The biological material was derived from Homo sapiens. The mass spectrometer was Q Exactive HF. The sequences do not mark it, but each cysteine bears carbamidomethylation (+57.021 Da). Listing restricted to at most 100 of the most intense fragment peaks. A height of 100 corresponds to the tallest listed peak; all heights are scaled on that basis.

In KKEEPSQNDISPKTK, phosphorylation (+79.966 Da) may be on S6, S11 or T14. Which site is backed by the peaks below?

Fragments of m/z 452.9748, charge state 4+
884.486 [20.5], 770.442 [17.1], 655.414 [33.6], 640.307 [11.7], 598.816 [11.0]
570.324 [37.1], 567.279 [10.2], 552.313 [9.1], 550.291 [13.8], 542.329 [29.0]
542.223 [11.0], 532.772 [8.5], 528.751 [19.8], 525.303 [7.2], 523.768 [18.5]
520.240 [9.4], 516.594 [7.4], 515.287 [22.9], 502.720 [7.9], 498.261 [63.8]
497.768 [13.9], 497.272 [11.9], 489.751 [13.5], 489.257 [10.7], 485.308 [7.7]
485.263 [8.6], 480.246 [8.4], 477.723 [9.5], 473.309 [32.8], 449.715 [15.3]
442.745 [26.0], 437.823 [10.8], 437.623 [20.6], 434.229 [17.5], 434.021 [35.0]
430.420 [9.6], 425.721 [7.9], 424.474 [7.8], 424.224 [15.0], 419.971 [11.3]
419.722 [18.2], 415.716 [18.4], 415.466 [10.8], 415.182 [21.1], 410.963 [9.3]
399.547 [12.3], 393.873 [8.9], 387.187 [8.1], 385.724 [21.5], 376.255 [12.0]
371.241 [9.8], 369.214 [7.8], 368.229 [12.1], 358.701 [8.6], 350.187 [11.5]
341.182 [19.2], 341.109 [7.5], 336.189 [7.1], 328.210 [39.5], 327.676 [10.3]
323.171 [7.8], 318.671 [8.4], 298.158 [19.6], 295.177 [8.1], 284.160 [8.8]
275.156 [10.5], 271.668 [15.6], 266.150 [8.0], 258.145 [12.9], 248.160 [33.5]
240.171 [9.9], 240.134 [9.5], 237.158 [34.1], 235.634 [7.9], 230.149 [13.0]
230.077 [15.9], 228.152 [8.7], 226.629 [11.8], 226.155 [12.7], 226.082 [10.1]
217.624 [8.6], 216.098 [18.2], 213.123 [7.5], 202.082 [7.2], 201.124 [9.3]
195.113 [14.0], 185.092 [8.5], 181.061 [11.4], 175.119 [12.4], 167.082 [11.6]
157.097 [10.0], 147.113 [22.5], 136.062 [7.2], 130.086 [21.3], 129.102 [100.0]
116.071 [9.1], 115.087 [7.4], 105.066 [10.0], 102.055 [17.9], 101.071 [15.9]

Judged by y4++ at 237.158, y2 at 248.160 and y4 at 473.309, the fit is to S11 and not to T14. When tested against b6++ at 350.187, b9++ at 528.751 and y5 at 640.307, the placement at S11 holds and the placement at S6 does not. Modification site S11, peptide KKEEPSQNDIS[Phospho]PKTK.

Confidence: very high, 99%
What each peak is: [(101.071, "imm Q"), (102.055, "imm E"), (116.071, "y2-NH3++"), (129.102, "b2++"), (130.086, "y1-NH3"), (147.113, "y1"), (157.097, "internal PS-CO"), (167.082, "internal PS-H2O"), (185.092, "internal PS"), (202.082, "internal ND-CO"), (216.098, "internal SQ"), (226.155, "internal PK"), (228.152, "y4-H2O++"), (230.077, "internal ND"), (230.149, "y2-H2O"), (237.158, "y4++"), (240.171, "b2-NH3"), (248.160, "y2"), (258.145, "b4++"), (271.668, "y5-H3PO4++"), (298.158, "b5-NH3++"), (328.210, "y6-H3PO4++"), (341.182, "b6-H2O++"), (350.187, "b6++"), (368.229, "b3-H2O"), (369.214, "b3-NH3"), (376.255, "y3"), (385.724, "y7-H3PO4++"), (387.187, "internal KEE"), (442.745, "y8-H3PO4++"), (473.309, "y4"), (497.272, "b4-H2O"), (498.261, "b4-NH3"), (515.287, "b4"), (520.240, "b9-NH3++"), (528.751, "b9++"), (542.223, "internal PSQND"), (542.329, "y5-H3PO4"), (550.291, "y10-H3PO4++"), (598.816, "y11-H3PO4++"), (640.307, "y5"), (655.414, "y6-H3PO4"), (770.442, "y7-H3PO4"), (884.486, "y8-H3PO4")]